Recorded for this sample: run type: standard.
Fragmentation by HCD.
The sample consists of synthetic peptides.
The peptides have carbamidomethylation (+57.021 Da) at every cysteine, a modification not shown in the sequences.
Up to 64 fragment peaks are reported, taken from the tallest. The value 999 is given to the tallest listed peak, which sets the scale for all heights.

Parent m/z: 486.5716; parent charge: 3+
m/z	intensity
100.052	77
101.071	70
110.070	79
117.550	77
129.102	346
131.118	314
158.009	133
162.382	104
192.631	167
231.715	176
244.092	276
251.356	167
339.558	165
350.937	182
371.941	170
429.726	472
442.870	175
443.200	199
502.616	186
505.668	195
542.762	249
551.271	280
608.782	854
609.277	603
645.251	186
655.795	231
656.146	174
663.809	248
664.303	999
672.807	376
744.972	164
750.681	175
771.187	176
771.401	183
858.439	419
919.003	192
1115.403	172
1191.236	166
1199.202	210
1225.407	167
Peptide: IQDQDSPREQNK (90%)
Chemical formula: C58H96N20O24; Theoretical neutral mass: 1456.6906 Da; Precursor mass error: +1.6 ppm; Intensity explained: 48%; Residues the ladder does not order: Q4-D5, P7-K12
Interpreted peaks: 771.401 = y6; 858.439 = y7 +S; 429.726 = y7++; 551.271 = y9++ +QD; 608.782 = y10++ +D; 672.807 = y11++ +Q; 129.102 = y1-H2O; 542.762 = y9-NH3++; 663.809 = y11-H2O++; 664.303 = y11-NH3++; 244.092 = QD internal; 101.071 = Imm-Q